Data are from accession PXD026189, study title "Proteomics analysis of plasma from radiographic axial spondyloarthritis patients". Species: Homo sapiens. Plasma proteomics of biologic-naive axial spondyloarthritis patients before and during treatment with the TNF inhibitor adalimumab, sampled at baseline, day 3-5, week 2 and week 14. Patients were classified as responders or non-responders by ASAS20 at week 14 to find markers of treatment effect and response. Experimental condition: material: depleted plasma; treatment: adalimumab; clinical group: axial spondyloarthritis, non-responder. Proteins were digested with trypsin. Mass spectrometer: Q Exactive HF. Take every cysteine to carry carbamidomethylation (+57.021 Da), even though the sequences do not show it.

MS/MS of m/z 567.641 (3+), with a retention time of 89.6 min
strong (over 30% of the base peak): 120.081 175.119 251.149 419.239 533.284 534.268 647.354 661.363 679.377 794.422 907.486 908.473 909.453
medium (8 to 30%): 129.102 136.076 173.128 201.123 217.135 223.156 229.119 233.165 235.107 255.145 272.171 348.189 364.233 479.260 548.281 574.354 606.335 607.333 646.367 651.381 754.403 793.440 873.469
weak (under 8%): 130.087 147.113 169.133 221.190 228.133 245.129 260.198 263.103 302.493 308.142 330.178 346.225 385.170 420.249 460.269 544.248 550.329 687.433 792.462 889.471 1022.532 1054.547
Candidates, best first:
#1 HLIDSLIDFLN(deam)FPR (very likely)
Mods: deamidation on N11
Formula: C80H121N19O22
Monoisotopic mass: 1699.8934 Da
Matched intensity: 71%
Bond coverage: 11 of 13
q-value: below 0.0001
Organism: Homo sapiens
Neutral mass: 1699.901 Da
Order not fixed by the main ion series: H1-L2, S5-L6
Fragment matches:
* 120.081 = Imm-F
* 173.128 = int SL-CO
* 175.119 = y1
* 201.123 = int SL
* 217.135 = int FP-CO
* 223.156 = a2
* 229.119 = int ID
* 235.107 = int DF-CO
* 245.129 = int FP
* 251.149 = b2
* 255.145 = y2-NH3
* 263.103 = int DF
* 272.171 = y2
* 346.225 = b3-H2O
* 364.233 = b3
* 419.239 = y3
* 479.260 = b4
* 534.268 = y4
* 548.281 = b5-H2O
* 647.354 = y5
* 651.381 = a6
* 661.363 = b6-H2O
* 679.377 = b6
* 792.462 = b7
* 794.422 = y6
* 889.471 = b8-H2O
* 907.486 = b8
* 909.453 = y7
* 1022.532 = y8
* 1054.547 = b9